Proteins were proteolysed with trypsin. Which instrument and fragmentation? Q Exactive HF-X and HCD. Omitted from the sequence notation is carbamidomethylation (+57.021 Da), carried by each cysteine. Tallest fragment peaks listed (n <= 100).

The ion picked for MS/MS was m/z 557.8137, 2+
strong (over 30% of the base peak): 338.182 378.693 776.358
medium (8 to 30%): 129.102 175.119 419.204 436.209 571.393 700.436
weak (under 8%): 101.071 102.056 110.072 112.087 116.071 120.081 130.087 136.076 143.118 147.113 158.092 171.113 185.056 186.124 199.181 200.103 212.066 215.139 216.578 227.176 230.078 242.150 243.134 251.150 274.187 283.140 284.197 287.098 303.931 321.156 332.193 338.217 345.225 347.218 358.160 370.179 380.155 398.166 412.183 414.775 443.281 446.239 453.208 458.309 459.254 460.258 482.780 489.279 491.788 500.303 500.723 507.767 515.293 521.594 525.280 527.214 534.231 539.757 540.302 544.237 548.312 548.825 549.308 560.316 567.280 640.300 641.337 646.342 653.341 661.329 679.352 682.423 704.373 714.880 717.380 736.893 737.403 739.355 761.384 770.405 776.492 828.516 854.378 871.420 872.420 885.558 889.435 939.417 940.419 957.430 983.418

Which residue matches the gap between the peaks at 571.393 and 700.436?
Taking the difference yields 129.043, in agreement with glutamate (E), residue mass 129.043.

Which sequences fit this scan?
DNGKELIAVR
Probability correct: 0.99

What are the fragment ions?
mz,ion
175.119,y1
274.187,y2
345.225,y3
458.309,y4
571.393,y5
700.436,y6
885.558,y8
443.281,y8²⁺
500.303,y9²⁺
230.078,b2
287.098,b3
544.237,b5
770.405,b7
158.092,y1-NH3
682.423,y6-H2O
491.788,y9-NH3²⁺
212.066,b2-H2O
398.166,b4-NH3
527.214,b5-NH3
640.300,b6-NH3
102.056,imm E
112.087,imm R-NH3

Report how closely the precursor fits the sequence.
By calculation the m/z is 557.8144, which means an error of -1.2 ppm.

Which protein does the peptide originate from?
Fatty acid-binding protein, intestinal (Fabp2, P55050), residues 98 to 107.